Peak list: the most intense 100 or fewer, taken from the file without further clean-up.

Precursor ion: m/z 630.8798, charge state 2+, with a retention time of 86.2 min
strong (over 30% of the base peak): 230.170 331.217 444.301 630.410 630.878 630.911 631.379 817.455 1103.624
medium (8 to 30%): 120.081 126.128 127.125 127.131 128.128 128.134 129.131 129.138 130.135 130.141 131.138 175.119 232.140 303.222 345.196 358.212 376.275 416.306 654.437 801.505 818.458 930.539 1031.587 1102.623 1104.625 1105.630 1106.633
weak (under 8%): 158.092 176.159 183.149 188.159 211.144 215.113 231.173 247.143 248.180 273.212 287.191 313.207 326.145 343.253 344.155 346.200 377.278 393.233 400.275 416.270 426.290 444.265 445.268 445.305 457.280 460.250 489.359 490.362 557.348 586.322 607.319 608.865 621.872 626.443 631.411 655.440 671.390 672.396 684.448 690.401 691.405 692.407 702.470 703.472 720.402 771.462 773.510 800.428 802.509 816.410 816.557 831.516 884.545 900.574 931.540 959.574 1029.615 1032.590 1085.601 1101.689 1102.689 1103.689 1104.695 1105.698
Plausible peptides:
1) [TMT6plex]-TIPIFVEGR (very strong)
Modifications: a TMT 6/10/11-plex tag on the N-terminus | Calculated mass: 1259.7441 Da | Precursor mass error: +0.8 ppm | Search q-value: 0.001 | From protein: Starvin, isoform E (stv, A8JNS4) | Residues: 381-389 | Species: Drosophila melanogaster
Identified fragments:
120.081,immonium F
126.128,tag reporter
127.125,tag reporter
127.131,tag reporter
128.128,tag reporter
128.134,tag reporter
129.131,tag reporter
129.138,tag reporter
130.135,tag reporter
130.141,tag reporter
131.138,tag reporter
158.092,y1-NH3
175.119,y1
183.149,int IP-CO
211.144,int IP
215.113,y2-NH3
230.170,intact tag
231.173,intact tag M+1
232.140,y2
247.143,int FV
303.222,a1
331.217,b1
344.155,y3-NH3
358.212,int PIF
416.306,a2
426.290,b2-H2O
444.301,b2
445.305,b2 M+1
457.280,int PIFV
460.250,y4
586.322,int PIFVE
607.319,y5
621.872,parent-H2O++
626.443,a4
630.878,parent++
631.379,parent++ M+1
654.437,b4
655.440,b4 M+1
720.402,y6
773.510,a5
800.428,y7-NH3
801.505,b5
802.509,b5 M+1
817.455,y7
818.458,y7 M+1
900.574,b6
930.539,y8
931.540,y8 M+1
1029.615,b7

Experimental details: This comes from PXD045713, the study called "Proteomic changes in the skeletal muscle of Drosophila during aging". This sample is of Drosophila melanogaster origin. Experimental condition: run type: fraction series; strain: w1118; material: thorax (skeletal muscle), male; mixed conditions: age 1 week and 8 weeks; fraction: 3. The sample was digested using trypsin. Fragment spectra were generated by HCD and measured on Orbitrap Fusion.